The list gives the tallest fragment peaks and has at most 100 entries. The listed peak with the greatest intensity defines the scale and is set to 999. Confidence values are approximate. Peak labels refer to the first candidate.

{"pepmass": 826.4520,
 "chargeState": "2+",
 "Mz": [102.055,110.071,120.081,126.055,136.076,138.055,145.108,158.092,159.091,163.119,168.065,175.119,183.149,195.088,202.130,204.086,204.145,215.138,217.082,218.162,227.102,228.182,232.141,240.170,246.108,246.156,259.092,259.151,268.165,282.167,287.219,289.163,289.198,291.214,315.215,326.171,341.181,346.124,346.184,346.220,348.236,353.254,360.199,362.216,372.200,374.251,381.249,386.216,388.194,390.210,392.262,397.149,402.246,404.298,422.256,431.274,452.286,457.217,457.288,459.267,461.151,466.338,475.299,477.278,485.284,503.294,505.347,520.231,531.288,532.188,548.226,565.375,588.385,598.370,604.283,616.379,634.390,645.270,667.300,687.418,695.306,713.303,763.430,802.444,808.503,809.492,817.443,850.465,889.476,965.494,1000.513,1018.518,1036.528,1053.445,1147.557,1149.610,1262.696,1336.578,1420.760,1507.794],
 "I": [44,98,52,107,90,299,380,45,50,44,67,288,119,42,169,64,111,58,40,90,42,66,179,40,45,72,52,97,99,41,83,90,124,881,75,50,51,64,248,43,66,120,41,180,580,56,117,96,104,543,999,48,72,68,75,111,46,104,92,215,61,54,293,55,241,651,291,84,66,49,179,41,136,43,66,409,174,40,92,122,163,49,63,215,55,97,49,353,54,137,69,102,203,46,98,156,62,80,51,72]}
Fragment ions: 291.214 (y1 +K(itraq4)); 392.262 (y2 +T); 505.347 (y3 +I); 634.390 (y4 +E); 763.430 (y5 +E); 850.465 (y6 +S); 965.494 (y7 +D); 1036.528 (y8 +A); 1149.610 (y9 +L); 1262.696 (y10 +L); 1420.760 (y12 +GT); 232.141 (b1 +(itraq4)-S); 289.163 (b2 +G); 390.210 (b3 +T); 503.294 (b4 +L); 616.379 (b5 +L); 687.418 (b6 +A); 802.444 (b7 +D); 889.476 (b8 +S); 1018.518 (b9 +E); 1147.557 (b10 +E); 374.251 (y2-H2O); 372.200 (b3-H2O); 485.284 (b4-H2O); 598.370 (b5-H2O); 1000.513 (b9-H2O); 204.145 (a1); 362.216 (a3); 475.299 (a4); 588.385 (a5); 817.443 (parent-H2O(2+)); 215.138 (TL internal); 217.082 (SE internal); 259.092 (EE internal); 346.124 (SEE internal); 461.151 (DSEE internal); 102.055 (imm E); 145.108 (whole tag)
Possible sequences:
* (itraq4)-SGTLLADSEEITK(itraq4), probability 0.99
Elemental formula: C65[13C]6H122N16[15N]2O26
Calculated mass: 1650.8920 Da
Error: -1.5 ppm
Share of listed intensity explained: 60%
Bonds covered: 12 of 12
Source protein: Fascin-3 (Fscn3, Q9QXW4)
Taxon: Mus musculus
Residues the ladder does not order: none

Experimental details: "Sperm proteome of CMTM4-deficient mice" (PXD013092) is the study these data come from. The sample was sourced from Mus musculus. The sample: material: sperm; itraq mix: Cmtm4 knockout and wild type. The peptides come from proteins digested with trypsin. The peptides were measured on Q Exactive.